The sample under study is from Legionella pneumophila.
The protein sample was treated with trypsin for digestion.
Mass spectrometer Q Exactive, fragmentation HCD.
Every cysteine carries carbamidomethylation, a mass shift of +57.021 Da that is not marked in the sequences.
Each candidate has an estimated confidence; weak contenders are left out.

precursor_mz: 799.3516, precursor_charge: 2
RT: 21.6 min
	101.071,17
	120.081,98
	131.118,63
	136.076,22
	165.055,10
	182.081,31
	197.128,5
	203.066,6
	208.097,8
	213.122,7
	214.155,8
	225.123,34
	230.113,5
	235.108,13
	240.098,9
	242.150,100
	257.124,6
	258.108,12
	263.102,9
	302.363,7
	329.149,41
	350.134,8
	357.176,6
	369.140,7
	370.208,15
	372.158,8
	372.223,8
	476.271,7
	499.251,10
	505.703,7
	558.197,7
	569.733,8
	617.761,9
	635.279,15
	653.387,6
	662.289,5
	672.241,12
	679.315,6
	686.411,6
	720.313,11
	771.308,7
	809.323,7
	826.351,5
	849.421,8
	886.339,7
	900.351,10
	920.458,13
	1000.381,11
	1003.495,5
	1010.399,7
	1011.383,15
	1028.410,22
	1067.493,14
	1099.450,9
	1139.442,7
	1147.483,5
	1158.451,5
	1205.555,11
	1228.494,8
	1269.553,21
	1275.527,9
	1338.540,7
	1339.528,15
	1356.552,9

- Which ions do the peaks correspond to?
  y_1 at 182.08, y_2 at 329.15, y_7 at 886.34, y_8 at 1000.38, y_9 at 1099.45, y_10 at 1228.49, y_11 at 1356.55, b_2 at 242.15, b_3 at 370.21, b_4 at 499.25, b_7 at 849.42, b_8 at 920.46, b_9 at 1067.49, b_11 at 1269.55, b_11(2+) at 635.28, y_11-H2O at 1338.54, y_11-NH3 at 1339.53, b_2-NH3 at 225.12, b_9-CH4SO at 1003.50, b_11-CH4SO at 1205.56, a_2 at 214.16, int SD at 203.07, int QE-CO at 230.11, int DF-CO at 235.11, int QE-H2O at 240.10, int QQ at 257.12, int QE at 258.11, int DF at 263.10, int SDF at 350.13, int QEV at 357.18, Q immonium at 101.07, F immonium at 120.08, Y immonium at 136.08

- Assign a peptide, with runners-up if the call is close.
  LQQEVNHAM[+15.9949]SDFY [0.99]